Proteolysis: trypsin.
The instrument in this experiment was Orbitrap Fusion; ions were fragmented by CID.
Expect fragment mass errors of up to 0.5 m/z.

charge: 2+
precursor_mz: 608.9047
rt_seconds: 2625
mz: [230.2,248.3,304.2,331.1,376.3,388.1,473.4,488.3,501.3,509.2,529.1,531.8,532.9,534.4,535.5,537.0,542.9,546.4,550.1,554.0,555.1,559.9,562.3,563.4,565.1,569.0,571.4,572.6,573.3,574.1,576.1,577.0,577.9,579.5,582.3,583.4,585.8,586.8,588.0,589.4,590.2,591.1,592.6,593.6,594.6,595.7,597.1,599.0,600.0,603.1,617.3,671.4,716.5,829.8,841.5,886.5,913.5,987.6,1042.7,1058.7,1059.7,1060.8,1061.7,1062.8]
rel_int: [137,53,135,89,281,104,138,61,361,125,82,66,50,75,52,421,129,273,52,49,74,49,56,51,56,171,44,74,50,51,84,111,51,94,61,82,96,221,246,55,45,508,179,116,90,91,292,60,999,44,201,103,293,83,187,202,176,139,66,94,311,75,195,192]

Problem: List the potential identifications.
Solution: [+229.1629]-TGIVAK[+42.0106]K[+229.1629] (99%)

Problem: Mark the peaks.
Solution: 376.3 (y1), 546.4 (y2), 617.3 (y3), 716.5 (y4), 886.5 (y6), 331.1 (b1), 388.1 (b2), 501.3 (b3), 671.4 (b5), 841.5 (b6), 582.3 (b4-H2O), 473.4 (a3), 600.0 (precursor-H2O^2)